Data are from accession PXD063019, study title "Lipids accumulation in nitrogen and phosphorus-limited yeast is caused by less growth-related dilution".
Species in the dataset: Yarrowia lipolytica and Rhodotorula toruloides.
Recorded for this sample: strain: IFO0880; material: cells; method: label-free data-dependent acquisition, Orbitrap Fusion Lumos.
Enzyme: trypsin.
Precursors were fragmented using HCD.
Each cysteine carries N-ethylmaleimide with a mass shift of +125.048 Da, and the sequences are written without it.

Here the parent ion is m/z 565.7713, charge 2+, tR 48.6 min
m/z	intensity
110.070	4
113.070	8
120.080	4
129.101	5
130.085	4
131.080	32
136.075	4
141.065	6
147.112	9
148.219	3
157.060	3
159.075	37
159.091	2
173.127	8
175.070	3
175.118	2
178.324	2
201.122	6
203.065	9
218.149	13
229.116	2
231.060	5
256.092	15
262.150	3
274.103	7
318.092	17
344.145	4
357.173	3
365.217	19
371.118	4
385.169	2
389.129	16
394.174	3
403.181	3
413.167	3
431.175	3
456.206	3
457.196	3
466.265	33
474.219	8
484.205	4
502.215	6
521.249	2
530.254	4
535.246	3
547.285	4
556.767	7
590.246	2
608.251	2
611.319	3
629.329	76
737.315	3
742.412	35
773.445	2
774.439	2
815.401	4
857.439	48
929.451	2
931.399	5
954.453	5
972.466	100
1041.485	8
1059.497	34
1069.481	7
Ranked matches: {"ASDDLYTFAK": "99%"}
Modified residues: none; Molecular formula: C51H75N11O18; Monoisotopic mass: 1129.5292 Da; Error: -1.0 ppm; Cleavages seen: 9 of 9; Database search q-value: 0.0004; Stretches of unproven order: none
Fragment ions:
110.070	4	?
113.070	8	?
120.080	4	Imm-F
129.101	5	y1-18
130.085	4	y1-17
131.080	32	a2
136.075	4	Imm-Y
141.065	6	b2-18
147.112	9	y1
148.219	3	?
157.060	3	?
159.075	37	b2
159.091	2	?
173.127	8	?
175.070	3	int SD-28
175.118	2	?
178.324	2	?
201.122	6	y2-17
203.065	9	int SD
218.149	13	y2
229.116	2	int DL
231.060	5	int DD
256.092	15	b3-18
262.150	3	?
274.103	7	b3
318.092	17	int SDD
344.145	4	int DDL
357.173	3	?
365.217	19	y3
371.118	4	b4-18
385.169	2	?
389.129	16	b4
394.174	3	?
403.181	3	?
413.167	3	?
431.175	3	int SDDL
456.206	3	?
457.196	3	?
466.265	33	y4
474.219	8	a5
484.205	4	b5-18
502.215	6	b5
521.249	2	y9-18(2+)
530.254	4	y9(2+)
535.246	3	?
547.285	4	?
556.767	7	precursor-18(2+)
590.246	2	?
608.251	2	?
611.319	3	y5-18
629.329	76	y5
737.315	3	?
742.412	35	y6
773.445	2	?
774.439	2	?
815.401	4	?
857.439	48	y7
929.451	2	?
931.399	5	?
954.453	5	y8-18
972.466	100	y8
1041.485	8	y9-18
1059.497	34	y9
1069.481	7	?